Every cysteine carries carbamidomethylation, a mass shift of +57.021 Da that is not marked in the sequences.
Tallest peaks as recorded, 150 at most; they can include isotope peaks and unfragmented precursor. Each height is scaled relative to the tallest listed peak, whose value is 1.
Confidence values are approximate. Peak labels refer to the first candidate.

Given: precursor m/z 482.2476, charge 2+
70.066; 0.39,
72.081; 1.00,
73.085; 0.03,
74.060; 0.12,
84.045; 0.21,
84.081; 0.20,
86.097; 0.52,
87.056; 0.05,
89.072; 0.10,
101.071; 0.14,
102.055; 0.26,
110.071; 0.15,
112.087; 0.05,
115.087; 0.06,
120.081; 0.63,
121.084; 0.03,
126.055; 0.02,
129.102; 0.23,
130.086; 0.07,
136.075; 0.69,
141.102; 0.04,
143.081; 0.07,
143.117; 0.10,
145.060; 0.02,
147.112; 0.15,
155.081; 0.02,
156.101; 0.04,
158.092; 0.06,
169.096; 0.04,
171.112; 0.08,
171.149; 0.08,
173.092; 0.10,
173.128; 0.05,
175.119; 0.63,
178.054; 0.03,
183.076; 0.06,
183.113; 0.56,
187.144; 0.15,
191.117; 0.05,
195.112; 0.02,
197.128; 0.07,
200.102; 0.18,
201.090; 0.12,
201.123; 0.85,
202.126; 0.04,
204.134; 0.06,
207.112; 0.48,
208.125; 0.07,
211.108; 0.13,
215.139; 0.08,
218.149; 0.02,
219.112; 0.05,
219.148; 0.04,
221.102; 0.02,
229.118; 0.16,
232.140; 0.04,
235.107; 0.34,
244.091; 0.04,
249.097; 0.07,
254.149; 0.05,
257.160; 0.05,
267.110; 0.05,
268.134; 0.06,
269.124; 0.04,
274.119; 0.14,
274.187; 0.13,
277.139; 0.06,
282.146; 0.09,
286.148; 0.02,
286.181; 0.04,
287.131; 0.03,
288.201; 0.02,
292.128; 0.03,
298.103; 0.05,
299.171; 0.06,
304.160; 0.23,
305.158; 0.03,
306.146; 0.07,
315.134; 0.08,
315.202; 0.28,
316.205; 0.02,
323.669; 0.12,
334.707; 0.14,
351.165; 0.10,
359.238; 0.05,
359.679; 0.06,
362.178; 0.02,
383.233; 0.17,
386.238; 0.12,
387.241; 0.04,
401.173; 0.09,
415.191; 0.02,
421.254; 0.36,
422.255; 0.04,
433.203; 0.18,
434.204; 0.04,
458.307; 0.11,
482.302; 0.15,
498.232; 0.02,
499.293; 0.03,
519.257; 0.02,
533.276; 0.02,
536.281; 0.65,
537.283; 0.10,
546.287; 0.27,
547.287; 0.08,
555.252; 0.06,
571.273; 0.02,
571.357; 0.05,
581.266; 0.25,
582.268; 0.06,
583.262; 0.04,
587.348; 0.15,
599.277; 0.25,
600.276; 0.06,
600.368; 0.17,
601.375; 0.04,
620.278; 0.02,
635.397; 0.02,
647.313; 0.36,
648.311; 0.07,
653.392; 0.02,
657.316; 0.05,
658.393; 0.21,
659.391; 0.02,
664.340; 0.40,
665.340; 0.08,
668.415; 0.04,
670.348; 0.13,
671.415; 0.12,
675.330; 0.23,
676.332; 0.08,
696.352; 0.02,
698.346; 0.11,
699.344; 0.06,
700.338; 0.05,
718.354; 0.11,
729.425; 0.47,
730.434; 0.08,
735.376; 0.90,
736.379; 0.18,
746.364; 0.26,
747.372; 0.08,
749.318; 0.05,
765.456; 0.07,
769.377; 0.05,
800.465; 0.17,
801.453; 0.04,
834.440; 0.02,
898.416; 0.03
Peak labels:
* 175.119 = y1 +R
* 274.187 = y2 +V
* 421.254 = y3 +F
* 536.281 = y4 +D
* 664.340 = y5 +Q
* 735.376 = y6 +A
* 834.440 = y7 +V
* 229.118 = b2 +EV
* 158.092 = y1-NH3
* 257.160 = y2-NH3
* 519.257 = y4-NH3
* 647.313 = y5-NH3
* 323.669 = y5-H2O(2+)
* 718.354 = y6-NH3
* 359.679 = y6-NH3(2+)
* 211.108 = b2-H2O
* 282.146 = b3-H2O
* 102.055 = a1
* 201.123 = a2
* 299.171 = internal VAQ
* 72.081 = Imm-V
* 84.045 = Imm-E-H2O
* 101.071 = Imm-Q
* 112.087 = Imm-R-NH3
* 120.081 = Imm-F
* 73.085 = Imm-V 13C
* 121.084 = Imm-F 13C
* 202.126 = a2 13C
* 422.255 = y3 13C
* 537.283 = y4 13C
* 648.311 = y5-NH3 13C
* 665.340 = y5 13C
* 736.379 = y6 13C
Match: EVAQDFVR
Match probability: 0.99
Next best: none
Chemical formula: C42H66N12O14
Precursor mass error: -1.6 ppm
Intensity explained: 39%
Backbone bonds with an ion: 7 of 7
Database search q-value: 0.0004
Observed mass: 962.481 Da
Residues whose order the peaks leave open: none

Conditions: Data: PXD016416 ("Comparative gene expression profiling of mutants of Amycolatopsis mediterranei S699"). Species: Amycolatopsis mediterranei S699. Conditions of this sample: material: cells. For digestion, trypsin was used. Spectra from Q Exactive.